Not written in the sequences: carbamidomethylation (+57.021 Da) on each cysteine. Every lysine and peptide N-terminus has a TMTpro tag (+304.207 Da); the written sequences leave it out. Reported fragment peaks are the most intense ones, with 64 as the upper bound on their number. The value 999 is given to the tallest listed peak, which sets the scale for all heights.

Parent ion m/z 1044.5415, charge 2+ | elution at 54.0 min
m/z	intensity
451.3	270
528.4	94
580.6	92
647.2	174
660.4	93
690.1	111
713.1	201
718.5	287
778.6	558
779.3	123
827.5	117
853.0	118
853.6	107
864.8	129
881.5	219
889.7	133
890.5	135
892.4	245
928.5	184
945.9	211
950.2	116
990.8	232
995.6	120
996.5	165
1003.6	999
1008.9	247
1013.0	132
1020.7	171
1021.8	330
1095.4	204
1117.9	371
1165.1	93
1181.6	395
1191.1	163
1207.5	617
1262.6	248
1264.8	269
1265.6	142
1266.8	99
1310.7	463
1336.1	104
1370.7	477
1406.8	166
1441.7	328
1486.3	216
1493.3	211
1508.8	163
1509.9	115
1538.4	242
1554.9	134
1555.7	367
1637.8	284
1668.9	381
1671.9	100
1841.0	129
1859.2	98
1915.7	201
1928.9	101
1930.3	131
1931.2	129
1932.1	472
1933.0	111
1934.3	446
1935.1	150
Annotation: 451.3 y1; 647.2 b3; 718.5 b4; 778.6 y4 or y11++; 881.5 b5; 890.5 y5-NH3; 995.6 b6; 1181.6 b8; 1207.5 y8; 1310.7 b9; 1370.7 y9; 1441.7 y10; 1508.8 b11; 1509.9 b11 iso1; 1555.7 y11; 1637.8 b12; 1668.9 y12
Match: DINAYNGET(fo)PTEK
Confidence: highly likely, 90%
Error: +0.8 ppm; Intensity explained: 37%; Protein's organism: Mus musculus; Order not fixed by the main ion series: G7-E8, P10-T11

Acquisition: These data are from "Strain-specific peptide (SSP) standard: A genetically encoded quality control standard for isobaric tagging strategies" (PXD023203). Sampled organism(s): Mus musculus. Protein cleavage by trypsin. The mass spectrometer used was Orbitrap Eclipse, with CID as the fragmentation method. The fragment scans are low resolution (about ±0.5 m/z).